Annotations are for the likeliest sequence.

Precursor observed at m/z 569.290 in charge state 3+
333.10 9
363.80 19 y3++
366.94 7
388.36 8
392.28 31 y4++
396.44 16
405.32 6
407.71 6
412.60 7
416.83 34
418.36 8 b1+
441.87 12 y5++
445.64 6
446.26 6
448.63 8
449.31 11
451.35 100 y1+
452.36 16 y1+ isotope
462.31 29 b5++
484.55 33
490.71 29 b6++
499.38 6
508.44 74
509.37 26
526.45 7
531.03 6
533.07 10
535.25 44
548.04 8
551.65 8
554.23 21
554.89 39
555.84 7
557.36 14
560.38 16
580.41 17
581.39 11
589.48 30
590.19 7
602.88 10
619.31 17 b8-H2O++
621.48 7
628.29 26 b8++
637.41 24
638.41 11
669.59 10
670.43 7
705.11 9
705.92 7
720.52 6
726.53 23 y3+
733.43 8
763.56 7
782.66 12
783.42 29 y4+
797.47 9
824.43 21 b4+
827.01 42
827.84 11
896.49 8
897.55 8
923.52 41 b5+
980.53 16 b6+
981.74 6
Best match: (tmtpro)-IMDC(cam)VGC(cam)DK(tmtpro)
Probability correct: 0.98
Also possible: n/a
Mods: a TMTpro tag on the N-terminus, carbamidomethylation on C4, carbamidomethylation on C7 and a TMTpro tag on K9
Formula: C58[13C]14H122N14[15N]4O22S3
Backbone bonds with an ion: 5 of 8
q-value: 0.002
Source protein: ERO1-like protein beta (ERO1B, Q86YB8)
Position in protein: 387-395
Organism: Homo sapiens
Observed mass: 1704.848 Da
Order not shown by the fragments: M2-C4, C7-D8

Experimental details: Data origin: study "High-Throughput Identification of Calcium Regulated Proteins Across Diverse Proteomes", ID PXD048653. Material from Homo sapiens was analysed. Protein cleavage by trypsin. The measurements used Orbitrap Eclipse as the mass spectrometer and CID for fragmentation. MS2 resolution: low (0.5 m/z tolerance).